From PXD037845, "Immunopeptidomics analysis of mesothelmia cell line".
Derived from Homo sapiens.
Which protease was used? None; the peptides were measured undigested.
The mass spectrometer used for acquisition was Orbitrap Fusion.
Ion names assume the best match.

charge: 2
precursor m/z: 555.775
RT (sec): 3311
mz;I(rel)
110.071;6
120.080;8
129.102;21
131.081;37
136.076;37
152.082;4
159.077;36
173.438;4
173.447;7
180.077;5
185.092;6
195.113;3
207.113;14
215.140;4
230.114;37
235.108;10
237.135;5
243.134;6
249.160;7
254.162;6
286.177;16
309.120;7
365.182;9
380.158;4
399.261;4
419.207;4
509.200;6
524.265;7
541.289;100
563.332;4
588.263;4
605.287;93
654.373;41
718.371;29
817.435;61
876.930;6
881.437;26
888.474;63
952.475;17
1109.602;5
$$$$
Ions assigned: 605.287 -> y4 | 718.371 -> y5 | 881.437 -> y6 | 952.475 -> y7 | 159.077 -> b2 | 230.114 -> b3 | 541.289 -> y4-CH4SO | 588.263 -> y4-NH3 | 654.373 -> y5-CH4SO | 817.435 -> y6-CH4SO | 888.474 -> y7-CH4SO | 131.081 -> a2 | 207.113 -> int. AY-CO | 235.108 -> int. AY | 254.162 -> int. PR | 136.076 -> Y immonium
Candidates:
1. SAAYLPRM[+15.9949]W [very high, 99%]
Mods: oxidation on M8
Elemental formula: C51H75N13O13S
Theoretical neutral mass: 1109.5328 Da
Share of listed intensity explained: 79%
Bonds covered: 4 of 8
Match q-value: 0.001
Protein's organism: Homo sapiens
Order taken from the database: S1-A2, P6-W9